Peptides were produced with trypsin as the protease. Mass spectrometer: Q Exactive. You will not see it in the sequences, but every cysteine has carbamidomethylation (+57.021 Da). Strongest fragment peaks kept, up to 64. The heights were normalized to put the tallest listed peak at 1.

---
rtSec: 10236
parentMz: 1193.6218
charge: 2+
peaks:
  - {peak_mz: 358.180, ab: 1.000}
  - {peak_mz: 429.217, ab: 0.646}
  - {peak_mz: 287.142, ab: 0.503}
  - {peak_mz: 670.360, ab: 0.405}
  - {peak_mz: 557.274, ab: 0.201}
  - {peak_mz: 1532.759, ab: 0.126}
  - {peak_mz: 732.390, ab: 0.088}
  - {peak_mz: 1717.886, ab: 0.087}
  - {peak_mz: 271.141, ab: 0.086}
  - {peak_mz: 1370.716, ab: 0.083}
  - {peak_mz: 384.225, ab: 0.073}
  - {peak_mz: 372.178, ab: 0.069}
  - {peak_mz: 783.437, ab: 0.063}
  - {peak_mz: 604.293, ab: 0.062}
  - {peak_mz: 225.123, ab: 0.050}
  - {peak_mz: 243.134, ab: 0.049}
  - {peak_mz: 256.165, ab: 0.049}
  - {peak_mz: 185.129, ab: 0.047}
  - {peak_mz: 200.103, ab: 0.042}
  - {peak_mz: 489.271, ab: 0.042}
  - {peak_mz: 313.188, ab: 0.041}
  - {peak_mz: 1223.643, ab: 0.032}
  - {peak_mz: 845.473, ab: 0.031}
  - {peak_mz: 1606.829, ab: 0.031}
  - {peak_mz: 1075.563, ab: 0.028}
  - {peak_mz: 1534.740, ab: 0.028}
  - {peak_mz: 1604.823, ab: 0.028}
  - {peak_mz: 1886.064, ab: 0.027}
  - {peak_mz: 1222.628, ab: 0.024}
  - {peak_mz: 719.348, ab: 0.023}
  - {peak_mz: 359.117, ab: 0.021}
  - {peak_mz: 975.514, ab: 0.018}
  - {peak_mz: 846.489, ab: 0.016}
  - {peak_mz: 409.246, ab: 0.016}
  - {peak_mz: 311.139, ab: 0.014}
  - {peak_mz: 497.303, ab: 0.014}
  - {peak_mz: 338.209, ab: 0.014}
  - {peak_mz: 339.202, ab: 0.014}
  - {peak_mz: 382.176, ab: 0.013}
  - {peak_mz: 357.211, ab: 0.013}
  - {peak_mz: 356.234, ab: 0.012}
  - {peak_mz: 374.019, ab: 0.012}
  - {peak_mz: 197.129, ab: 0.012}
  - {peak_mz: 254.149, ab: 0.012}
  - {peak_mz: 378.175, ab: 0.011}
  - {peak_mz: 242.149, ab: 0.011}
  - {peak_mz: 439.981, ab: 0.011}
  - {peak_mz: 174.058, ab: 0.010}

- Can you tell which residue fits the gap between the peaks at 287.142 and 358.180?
  The step is 71.038; alanine (A) has residue mass 71.037 and matches it.

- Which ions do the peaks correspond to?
  b1 = 174.058 | int(IA) = 185.129 | int(AQ) = 200.103 | int(EL-18) = 225.123 | int(QL) = 242.149 | int(EL) = 243.134 | int(IAA) = 256.165 | int(AAQ) = 271.141 | b2 = 287.142 | int(YF) = 311.139 | int(AQL) = 313.188 | y3-17 = 357.211 | b3 = 358.180 | int(AYF) = 382.176 | int(IAAQ) = 384.225 | b4 = 429.217 | y4 = 489.271 | b5 = 557.274 | y5 = 604.293 | b6 = 670.360 | y6 = 732.390 | b7 = 783.437 | y7 = 845.473 | y9 = 1075.563 | y10 = 1222.628 | y12 = 1532.759

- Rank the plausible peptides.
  {"[Acetyl]-MIAAQLLAYFFTELKDDQVK": "99%"}

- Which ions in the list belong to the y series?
  y4, y5, y6, y7, y9, y10 and y12.